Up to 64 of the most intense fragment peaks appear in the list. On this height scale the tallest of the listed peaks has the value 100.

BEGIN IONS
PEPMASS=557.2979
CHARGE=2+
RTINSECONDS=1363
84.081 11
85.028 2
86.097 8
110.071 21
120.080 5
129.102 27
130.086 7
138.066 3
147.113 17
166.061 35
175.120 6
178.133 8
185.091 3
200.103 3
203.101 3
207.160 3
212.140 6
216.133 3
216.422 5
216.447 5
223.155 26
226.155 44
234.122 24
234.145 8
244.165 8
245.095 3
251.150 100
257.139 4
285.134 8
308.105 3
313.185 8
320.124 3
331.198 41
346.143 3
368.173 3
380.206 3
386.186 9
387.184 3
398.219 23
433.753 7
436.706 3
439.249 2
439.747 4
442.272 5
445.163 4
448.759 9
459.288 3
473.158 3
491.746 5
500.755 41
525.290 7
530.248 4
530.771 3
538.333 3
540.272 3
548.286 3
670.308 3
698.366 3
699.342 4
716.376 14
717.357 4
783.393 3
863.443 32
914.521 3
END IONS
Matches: {"LHFC(cam)PKPSK": "near certain"}
Mods: carbamidomethylation on C4
Calculated monoisotopic mass: 1112.5801 Da
Protein match: Caspase-6 (Casp6, O08738)
Protein's organism: Mus musculus
Precursor neutral mass: 1112.581 Da
Residues whose order the peaks leave open: C4-P5
Labelled peaks: 84.081 [imm(K-NH3)]; 86.097 [imm(L/I)]; 110.071 [imm(H)]; 120.080 [imm(F)]; 129.102 [y1-H2O]; 130.086 [y1-NH3]; 147.113 [y1]; 185.091 [internal PS]; 216.133 [y2-H2O]; 223.155 [a2]; 226.155 [internal PK]; 234.145 [y2]; 251.150 [b2]; 257.139 [internal HF-CO]; 285.134 [internal HF]; 308.105 [internal FC(cam)]; 313.185 [y3-H2O]; 331.198 [y3]; 380.206 [b3-H2O]; 386.186 [internal C(cam)PK]; 398.219 [b3]; 445.163 [internal HFC(cam)]; 459.288 [y4]; 491.746 [y8-H2O++]; 500.755 [y8++]; 538.333 [y5-H2O]; 548.286 [p-H2O++]; 698.366 [y6-H2O]; 699.342 [y6-NH3]; 716.376 [y6]; 783.393 [b6]; 863.443 [y7]

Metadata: Taxonomy: Mus musculus. Experimental condition: strain: C57BL/6; material: jejunum enterocytes. Digestion protease: trypsin. The technique used to fragment the peptides was HCD.